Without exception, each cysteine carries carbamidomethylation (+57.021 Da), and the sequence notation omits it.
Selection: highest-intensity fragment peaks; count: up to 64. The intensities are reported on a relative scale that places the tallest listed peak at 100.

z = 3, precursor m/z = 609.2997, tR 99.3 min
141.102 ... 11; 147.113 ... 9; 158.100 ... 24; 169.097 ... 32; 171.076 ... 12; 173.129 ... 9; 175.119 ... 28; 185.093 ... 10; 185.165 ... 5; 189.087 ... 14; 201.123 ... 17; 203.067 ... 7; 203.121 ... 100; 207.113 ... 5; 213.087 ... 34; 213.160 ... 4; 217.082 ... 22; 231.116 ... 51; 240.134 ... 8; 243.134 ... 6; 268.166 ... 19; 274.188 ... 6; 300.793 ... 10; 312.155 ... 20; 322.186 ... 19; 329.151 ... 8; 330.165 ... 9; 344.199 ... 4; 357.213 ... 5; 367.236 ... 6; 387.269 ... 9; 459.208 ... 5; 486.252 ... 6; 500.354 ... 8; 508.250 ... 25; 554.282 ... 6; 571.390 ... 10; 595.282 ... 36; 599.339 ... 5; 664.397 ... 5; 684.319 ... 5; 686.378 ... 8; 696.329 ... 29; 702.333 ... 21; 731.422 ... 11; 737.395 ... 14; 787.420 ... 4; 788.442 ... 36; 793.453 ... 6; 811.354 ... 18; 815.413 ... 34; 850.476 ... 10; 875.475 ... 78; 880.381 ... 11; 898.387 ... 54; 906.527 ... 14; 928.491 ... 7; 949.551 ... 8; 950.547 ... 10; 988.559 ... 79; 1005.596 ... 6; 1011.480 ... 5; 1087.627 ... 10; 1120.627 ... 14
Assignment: TDLEKDIISDTSGEFR
Confidence: 0.99
Mods: none
Molecular formula: C77H124N20O31
Explained intensity: 34%
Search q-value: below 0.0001
Source protein: Annexin A2 (Anxa2, Q07936)
Position in protein: 153-168
Taxon: Rattus norvegicus
Order not shown by the fragments: T1-D2, K5-D6, G13-E14
Labelled peaks:
mz,ion
175.12,y1 +R
322.19,y2 +F
508.25,y4 +GE
595.28,y5 +S
696.33,y6 +T
811.35,y7 +D
898.39,y8 +S
1011.48,y9 +I
217.08,b2 +TD
330.17,b3 +L
459.21,b4 +E
702.33,b6 +KD
815.41,b7 +I
928.49,b8 +I
880.38,y8-H2O
312.16,b3-H2O
684.32,b6-H2O
189.09,a2
787.42,a7
357.21,KDI internal
486.25,DLEK internal

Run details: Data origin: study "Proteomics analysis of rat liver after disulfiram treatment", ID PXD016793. Source organism: Rattus norvegicus. The sample: strain: Sprague-Dawley; material: liver; treatment: disulfiram; dose: 100 mg/kg body weight; medium: standard diet; time: 12 weeks. The digest was prepared with trypsin. Spectra were recorded on Q Exactive using HCD fragmentation.